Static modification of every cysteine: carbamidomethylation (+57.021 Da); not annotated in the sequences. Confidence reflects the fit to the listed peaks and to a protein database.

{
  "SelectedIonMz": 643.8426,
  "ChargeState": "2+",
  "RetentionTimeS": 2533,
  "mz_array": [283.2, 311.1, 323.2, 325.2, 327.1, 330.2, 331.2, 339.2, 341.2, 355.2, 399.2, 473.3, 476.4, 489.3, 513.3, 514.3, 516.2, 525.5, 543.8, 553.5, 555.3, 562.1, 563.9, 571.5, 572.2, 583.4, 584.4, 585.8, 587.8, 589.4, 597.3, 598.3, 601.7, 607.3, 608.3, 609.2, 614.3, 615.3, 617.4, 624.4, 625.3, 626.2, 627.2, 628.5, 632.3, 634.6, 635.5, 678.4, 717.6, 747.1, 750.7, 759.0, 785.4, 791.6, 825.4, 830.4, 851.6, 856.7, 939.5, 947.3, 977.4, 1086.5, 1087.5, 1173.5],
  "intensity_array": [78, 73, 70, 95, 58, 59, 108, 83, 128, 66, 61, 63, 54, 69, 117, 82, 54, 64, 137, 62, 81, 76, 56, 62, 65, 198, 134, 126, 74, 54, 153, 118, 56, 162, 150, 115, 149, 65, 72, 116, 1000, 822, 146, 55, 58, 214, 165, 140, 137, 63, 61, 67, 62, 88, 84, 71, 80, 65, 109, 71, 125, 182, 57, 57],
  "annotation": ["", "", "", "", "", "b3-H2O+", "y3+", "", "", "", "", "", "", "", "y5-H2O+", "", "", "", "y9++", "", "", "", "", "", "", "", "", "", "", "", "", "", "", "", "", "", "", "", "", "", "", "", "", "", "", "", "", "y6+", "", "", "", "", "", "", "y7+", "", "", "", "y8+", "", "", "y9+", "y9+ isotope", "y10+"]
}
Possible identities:
#1 ISFNFFVTSPK: almost certain
Molecular formula: C63H91N13O16 | Theoretical neutral mass: 1285.6707 Da | Error: -0.0 ppm | Explained intensity: 14% | Backbone bonds with an ion: 6 of 10 | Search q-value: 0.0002 | Source protein: Angiotensin-converting enzyme (ACE2, A0A9L0TPT7) | Residues: 679-689 | Species: Equus caballus | Observed mass: 1285.671 Da | Stretches of unproven order: F6-T8, S9-K11

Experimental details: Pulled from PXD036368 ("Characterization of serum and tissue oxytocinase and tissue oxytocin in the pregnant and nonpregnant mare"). The biological material was derived from Equus caballus. The protein sample was treated with trypsin for digestion. Recorded on Orbitrap Fusion. MS2 resolution: low (0.5 m/z tolerance).